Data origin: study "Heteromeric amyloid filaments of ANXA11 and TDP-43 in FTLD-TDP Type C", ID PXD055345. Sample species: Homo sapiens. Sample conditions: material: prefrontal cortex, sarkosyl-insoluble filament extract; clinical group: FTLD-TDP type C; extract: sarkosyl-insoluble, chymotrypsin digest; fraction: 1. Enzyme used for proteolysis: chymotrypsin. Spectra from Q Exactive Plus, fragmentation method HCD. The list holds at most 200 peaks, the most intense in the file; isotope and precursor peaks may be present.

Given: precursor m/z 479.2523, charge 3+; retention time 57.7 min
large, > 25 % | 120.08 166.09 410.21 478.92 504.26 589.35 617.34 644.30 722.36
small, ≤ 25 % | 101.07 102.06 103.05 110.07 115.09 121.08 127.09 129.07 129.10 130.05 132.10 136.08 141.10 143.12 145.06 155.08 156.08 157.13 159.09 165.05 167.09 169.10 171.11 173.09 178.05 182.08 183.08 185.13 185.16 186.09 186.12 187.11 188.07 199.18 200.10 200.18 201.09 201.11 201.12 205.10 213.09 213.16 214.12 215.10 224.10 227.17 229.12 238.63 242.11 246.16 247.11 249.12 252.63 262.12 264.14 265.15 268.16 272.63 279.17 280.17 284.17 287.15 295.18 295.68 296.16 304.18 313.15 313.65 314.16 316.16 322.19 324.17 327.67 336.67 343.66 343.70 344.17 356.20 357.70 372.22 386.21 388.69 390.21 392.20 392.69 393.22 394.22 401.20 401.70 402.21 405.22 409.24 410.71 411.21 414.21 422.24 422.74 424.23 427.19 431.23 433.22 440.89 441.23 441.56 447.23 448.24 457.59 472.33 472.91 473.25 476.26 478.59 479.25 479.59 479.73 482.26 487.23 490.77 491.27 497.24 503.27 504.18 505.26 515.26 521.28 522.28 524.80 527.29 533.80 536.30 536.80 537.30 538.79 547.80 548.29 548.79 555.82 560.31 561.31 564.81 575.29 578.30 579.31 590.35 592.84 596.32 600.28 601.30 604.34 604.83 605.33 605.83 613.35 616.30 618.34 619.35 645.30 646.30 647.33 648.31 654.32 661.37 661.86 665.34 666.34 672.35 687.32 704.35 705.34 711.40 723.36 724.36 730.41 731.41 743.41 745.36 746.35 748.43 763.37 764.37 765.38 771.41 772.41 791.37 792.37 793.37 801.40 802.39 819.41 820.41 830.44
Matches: {"FREALPGSGQARF": "99%"}
Theoretical neutral mass: 1434.7368 Da; Precursor mass error: -1.2 ppm; Explained intensity: 53%; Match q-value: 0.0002; From protein: Putative protein-lysine deacylase ABHD14B (ABHD14B, Q96IU4); Residues: 21-33; Observed mass: 1434.735 Da
Peak identities: 120.08 = F immonium, 617.34 = b5, 166.09 = y1, 722.36 = y7, 504.26 = b4, 589.35 = a5, 410.21 = y8²⁺, 665.34 = y6, 618.34 = b5 13C, 819.41 = y8, 578.30 = y5, 479.25 = precursor³⁺, 723.36 = y7 13C, 401.20 = y8-H2O²⁺, 410.71 = y8²⁺ 13C, 201.09 = int. EA, 121.08 = F immonium 13C, 393.22 = y3, 155.08 = int. PG, 590.35 = a5 13C, 704.35 = y7-H2O, 521.28 = y4, 505.26 = b4 13C, 476.26 = a4, 401.70 = y8-H2O²⁺ 13C, 102.06 = E immonium, 820.41 = y8 13C, 771.41 = b7, 433.22 = b3, 801.40 = y8-H2O, 666.34 = y6 13C, 579.31 = y5 13C, 127.09 = int. PG-CO, 167.09 = y1 13C, 200.10 = int. QA, 705.34 = y7-NH3, 802.39 = y8-NH3, 522.28 = y4 13C, 101.07 = Q immonium, 287.15 = b2-NH3, 356.20 = int. QAR, 185.13 = int. AL, 473.25 = precursor-H2O³⁺, 183.08 = int. EA-H2O, 479.59 = precursor³⁺ 13C, 186.09 = int. GQ, 173.09 = int. EA-CO, 772.41 = b7 13C, 411.21 = y8²⁺ 13C2, 224.10 = int. PGS-H2O, 304.18 = b2, 157.13 = int. AL-CO, 322.19 = y2, 487.23 = b4-NH3, 145.06 = int. GS, 252.63 = b4²⁺, 648.31 = y6-NH3, 724.36 = y7 13C2, 242.11 = int. PGS, 405.22 = a3, 357.70 = b6²⁺, 503.27 = y4-H2O, 386.21 = b7²⁺, 324.17 = y6-H2O²⁺, 268.16 = int. LPG, 402.21 = y8-H2O²⁺ 13C2, 427.19 = int. PGSGQ, 647.33 = y6-H2O, 619.35 = b5 13C2